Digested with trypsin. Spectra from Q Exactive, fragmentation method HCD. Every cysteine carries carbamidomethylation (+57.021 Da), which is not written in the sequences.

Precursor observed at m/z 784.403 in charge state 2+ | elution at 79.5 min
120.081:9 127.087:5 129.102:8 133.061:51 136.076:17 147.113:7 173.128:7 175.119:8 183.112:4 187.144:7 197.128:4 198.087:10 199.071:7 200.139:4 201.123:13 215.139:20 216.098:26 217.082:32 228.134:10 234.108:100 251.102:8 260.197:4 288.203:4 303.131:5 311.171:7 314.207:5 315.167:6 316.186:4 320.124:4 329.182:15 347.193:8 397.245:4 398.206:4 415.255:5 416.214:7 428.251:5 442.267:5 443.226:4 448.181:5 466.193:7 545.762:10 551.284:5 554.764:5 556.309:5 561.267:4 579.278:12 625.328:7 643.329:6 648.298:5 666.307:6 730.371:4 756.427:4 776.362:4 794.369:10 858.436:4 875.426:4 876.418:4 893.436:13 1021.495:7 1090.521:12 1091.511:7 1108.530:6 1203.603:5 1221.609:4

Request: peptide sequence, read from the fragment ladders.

For precursor m/z 784.403 and charge 2+: neutral mass 1566.791 Da.

y ions read from the C-terminal end; the starting point is water plus a proton (19.018):
y1 133.061: +114.043 = N
y2 234.108: +101.047 = T
y3 347.193: +113.085 = L/I
MH+ - last y ion: 1220.61 = a gap (residues unknown)

From the N-terminus, the b series, with one proton (1.007) as its origin:
b2 251.102: +250.095 = a gap (could be S + Y, in either order)
b4 466.193: +215.091 = a gap (could be N + T, or Q + S, in either order)
b5 579.278: +113.085 = L/I
b6 666.307: +87.029 = S
b7 794.369: +128.062 = Q
b8 893.436: +99.067 = V
b9 1021.495: +128.059 = Q
b10 1108.530: +87.035 = S
b11 1221.609: +113.079 = L/I
Step from the final b ion to the whole peptide (MH+ - H2O): 328.18 = a gap (residues unknown)

What the steps support is <gap 250.095><gap 215.091>LSQVQSLLTN; they leave the rest open. L is written for L/I.

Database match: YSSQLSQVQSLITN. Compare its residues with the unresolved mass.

250.095 Da is YS, whose residues add up to 250.095.
215.091 Da is SQ, whose residues add up to 215.091.
The whole peptide comes to 1566.789 Da, against 1566.791 measured.

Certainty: near certain, 99%
Fragment matches: [(133.06, "y1"), (136.08, "immonium Y"), (173.13, "int LS-CO"), (183.11, "int LS-H2O"), (187.14, "int IT-CO"), (197.13, "int IT-H2O"), (200.14, "int QV-CO"), (201.12, "int LS"), (215.14, "int IT"), (216.10, "y2-H2O"), (217.08, "y2-NH3"), (228.13, "int QV"), (234.11, "y2"), (251.10, "b2"), (303.13, "int SSQ"), (314.21, "int SLI"), (315.17, "int SQV"), (320.12, "b3-H2O"), (329.18, "y3-H2O"), (347.19, "y3"), (415.26, "int SLIT"), (416.21, "int SSQL"), (428.25, "int LSQV"), (442.27, "y4-H2O"), (443.23, "int SQVQ"), (448.18, "b4-H2O"), (466.19, "b4"), (551.28, "a5"), (561.27, "b5-H2O"), (579.28, "b5"), (648.30, "b6-H2O"), (666.31, "b6"), (756.43, "y7-H2O"), (776.36, "b7-H2O"), (794.37, "b7"), (875.43, "b8-H2O"), (876.42, "b8-NH3"), (893.44, "b8"), (1021.50, "b9"), (1090.52, "b10-H2O"), (1108.53, "b10"), (1203.60, "b11-H2O"), (1221.61, "b11")]